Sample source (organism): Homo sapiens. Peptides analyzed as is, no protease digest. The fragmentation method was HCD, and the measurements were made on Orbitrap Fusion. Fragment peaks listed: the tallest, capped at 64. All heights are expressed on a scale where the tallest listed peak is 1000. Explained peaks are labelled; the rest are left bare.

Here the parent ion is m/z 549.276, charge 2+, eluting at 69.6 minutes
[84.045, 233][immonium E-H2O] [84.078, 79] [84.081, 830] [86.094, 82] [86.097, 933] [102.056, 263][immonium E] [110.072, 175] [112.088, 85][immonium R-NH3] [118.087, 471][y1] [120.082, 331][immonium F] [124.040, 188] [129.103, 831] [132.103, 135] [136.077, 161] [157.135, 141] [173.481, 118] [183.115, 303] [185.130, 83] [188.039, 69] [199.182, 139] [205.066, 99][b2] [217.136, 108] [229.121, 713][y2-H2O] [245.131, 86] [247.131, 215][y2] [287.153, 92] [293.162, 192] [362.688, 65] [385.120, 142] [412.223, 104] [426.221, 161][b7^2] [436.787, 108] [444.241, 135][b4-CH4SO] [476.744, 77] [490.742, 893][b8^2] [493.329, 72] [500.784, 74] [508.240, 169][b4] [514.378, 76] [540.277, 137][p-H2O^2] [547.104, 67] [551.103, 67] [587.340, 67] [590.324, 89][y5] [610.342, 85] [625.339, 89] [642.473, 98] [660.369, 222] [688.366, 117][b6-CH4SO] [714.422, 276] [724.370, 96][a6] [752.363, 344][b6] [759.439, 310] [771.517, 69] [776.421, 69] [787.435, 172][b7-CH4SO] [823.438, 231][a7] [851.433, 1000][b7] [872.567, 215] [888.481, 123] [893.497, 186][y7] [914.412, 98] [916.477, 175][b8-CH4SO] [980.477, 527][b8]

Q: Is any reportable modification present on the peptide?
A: Yes, this peptide has oxidation on M2.

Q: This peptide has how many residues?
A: Its length is 9 residues.

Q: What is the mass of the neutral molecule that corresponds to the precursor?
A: It is 1096.537 Da, since (m/z − 1.00728) × 2 gives that value.

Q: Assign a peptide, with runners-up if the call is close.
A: GM(ox)FRPFVEV
Match confidence: 0.99

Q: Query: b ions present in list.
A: b2, b4, b6, b7 and b8.

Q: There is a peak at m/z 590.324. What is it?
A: m/z 590.324 is assigned as y5, that is, the last 5 residues (PFVEV), charge 1+.

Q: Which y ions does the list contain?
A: y1, y2, y5 and y7.